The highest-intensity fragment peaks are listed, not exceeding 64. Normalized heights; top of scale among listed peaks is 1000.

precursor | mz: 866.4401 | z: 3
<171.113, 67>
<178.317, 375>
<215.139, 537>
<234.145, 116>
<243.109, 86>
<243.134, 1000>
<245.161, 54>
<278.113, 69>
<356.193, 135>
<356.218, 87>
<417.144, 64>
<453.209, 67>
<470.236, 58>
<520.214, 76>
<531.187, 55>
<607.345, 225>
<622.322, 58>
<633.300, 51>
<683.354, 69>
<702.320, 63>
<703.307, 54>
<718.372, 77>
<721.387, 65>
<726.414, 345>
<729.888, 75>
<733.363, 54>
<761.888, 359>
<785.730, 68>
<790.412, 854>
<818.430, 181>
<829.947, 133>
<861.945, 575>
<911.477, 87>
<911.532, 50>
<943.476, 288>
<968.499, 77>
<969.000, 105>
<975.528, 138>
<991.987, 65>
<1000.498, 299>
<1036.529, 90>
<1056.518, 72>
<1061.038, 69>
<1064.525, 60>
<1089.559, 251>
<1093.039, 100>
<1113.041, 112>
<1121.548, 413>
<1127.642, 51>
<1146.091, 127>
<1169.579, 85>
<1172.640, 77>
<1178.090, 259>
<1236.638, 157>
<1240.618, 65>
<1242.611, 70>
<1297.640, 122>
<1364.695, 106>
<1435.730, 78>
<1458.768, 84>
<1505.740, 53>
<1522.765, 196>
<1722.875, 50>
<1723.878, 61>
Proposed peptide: IELGGQNYSISAQFNGKPASGM(ox)AIK
Reliability: 0.99
Mods: oxidation on M22; Elemental formula: C113H181N31O37S; Share of listed intensity explained: 78%; Backbone bonds with an ion: 16 of 24; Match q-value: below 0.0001; Order not shown by the fragments: F14-N15, G16-K17, P18-A19, S20-K25
Peak identities: 171.113 LG internal; 215.139 a2; 243.109 QN internal; 243.134 b2; 278.113 NY internal; 356.193 LGGQ internal; 356.218 b3; 622.322 y6; 718.372 y14++; 726.414 y8-CH4SO; 729.888 y15-CH4SO++; 761.888 y15++; 785.730 y23+++; 790.412 y8; 818.430 y16++; 829.947 y17-CH4SO++; 861.945 y17++; 911.477 y18-CH4SO++; 911.532 y10-CH4SO; 943.476 y18++; 968.499 y19-CH4SO++; 969.000 y19-CH4SO++ iso1; 975.528 y10; 991.987 y19-NH3++; 1000.498 y19++; 1061.038 y21-CH4SO++; 1064.525 y20++; 1093.039 y21++; 1113.041 y22-NH3++; 1121.548 y22++; 1146.091 y23-CH4SO++; 1172.640 y12-CH4SO; 1178.090 y23++; 1236.638 y12; 1242.611 y24++; 1364.695 y13; 1435.730 y14; 1458.768 y15-CH4SO; 1505.740 y15-NH3; 1522.765 y15; 1722.875 y17; 1723.878 y17 iso1

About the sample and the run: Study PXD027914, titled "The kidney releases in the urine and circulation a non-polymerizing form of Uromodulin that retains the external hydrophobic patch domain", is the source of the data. Recorded for this sample: organism: Homo sapiens; method: Orbitrap Fusion Lumos, trypsin digest, EThcD. The protease used was trypsin. Fragmented using HCD.